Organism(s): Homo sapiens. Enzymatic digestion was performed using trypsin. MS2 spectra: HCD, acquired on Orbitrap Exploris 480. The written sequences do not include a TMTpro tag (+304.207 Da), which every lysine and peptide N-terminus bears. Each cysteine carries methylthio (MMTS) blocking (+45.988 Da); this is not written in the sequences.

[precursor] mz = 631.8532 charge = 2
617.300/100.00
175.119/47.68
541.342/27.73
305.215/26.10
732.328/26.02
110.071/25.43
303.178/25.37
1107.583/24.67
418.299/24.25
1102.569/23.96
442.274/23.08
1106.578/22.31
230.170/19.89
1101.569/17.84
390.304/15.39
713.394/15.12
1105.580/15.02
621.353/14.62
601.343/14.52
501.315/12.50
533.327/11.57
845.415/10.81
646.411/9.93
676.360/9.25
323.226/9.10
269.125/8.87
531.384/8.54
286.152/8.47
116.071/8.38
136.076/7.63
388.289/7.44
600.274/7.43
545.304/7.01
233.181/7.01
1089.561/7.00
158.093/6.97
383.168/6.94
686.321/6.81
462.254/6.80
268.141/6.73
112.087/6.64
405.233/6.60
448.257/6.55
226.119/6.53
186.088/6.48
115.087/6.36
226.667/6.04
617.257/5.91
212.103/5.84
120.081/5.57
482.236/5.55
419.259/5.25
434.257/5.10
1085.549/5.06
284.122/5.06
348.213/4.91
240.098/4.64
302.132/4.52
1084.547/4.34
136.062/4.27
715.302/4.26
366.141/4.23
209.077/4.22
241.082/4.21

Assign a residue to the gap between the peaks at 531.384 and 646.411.
Observed difference: 115.027. Matching residue: asparagine (N) with deamidation. Residue mass: 115.027.

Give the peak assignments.
617.30 -> y(5), 175.12 -> y(1), 305.22 -> cleaved tag, 732.33 -> y(6), 303.18 -> y(2), 418.30 -> b(1), 390.30 -> a(1), 845.42 -> y(7), 646.41 -> b(3), 531.38 -> b(2), 286.15 -> y(2)-NH3, 600.27 -> y(5)-NH3, 158.09 -> y(1)-NH3, 112.09 -> immonium R-NH3, 715.30 -> y(6)-NH3

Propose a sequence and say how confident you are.
ILN[Deamidated]GQEQR (confidence 99%)

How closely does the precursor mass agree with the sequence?
From the calculated m/z, 631.8548, an error of -2.6 ppm follows.

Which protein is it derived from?
Structural maintenance of chromosomes flexible hinge domain-containing protein 1 (SMCHD1, A6NHR9), residues 545 to 552.

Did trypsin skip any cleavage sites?
None present.

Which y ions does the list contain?
y1, y2, y5, y6 and y7.